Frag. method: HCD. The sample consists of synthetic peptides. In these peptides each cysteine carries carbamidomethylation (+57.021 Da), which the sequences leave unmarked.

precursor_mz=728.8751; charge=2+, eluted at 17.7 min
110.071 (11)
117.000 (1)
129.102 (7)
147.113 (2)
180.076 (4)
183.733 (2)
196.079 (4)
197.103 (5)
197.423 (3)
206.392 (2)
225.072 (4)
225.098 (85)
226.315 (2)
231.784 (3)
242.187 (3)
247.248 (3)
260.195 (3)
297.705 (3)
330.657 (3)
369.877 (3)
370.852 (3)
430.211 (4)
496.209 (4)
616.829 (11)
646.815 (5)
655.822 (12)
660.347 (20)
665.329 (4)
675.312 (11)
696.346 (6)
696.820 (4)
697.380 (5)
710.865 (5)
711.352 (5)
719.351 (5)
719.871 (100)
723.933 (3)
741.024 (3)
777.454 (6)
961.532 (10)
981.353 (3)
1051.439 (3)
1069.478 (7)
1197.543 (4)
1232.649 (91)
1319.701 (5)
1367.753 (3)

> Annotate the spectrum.
147.113 -> y1; 260.195 -> y2; 777.454 -> y6; 961.532 -> y8; 1232.649 -> y11; 616.829 -> y11^2; 1319.701 -> y12; 660.347 -> y12^2; 225.098 -> b2; 496.209 -> b5; 1069.478 -> b10; 1197.543 -> b11; 655.822 -> b12^2; 129.102 -> y1-H2O; 242.187 -> y2-H2O; 1051.439 -> b10-H2O; 646.815 -> b12-H2O^2; 197.103 -> a2; 719.871 -> precursor-H2O^2; 110.071 -> imm(H)

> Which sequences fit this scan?
HSPSSPSPYEKLK
Probability: 0.99

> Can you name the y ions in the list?
y1, y2, y6, y8, y11 and y12.

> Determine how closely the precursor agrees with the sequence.
Calculated m/z: 728.8752; error: -0.1 ppm.

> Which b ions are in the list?
b2, b5, b10, b11 and b12.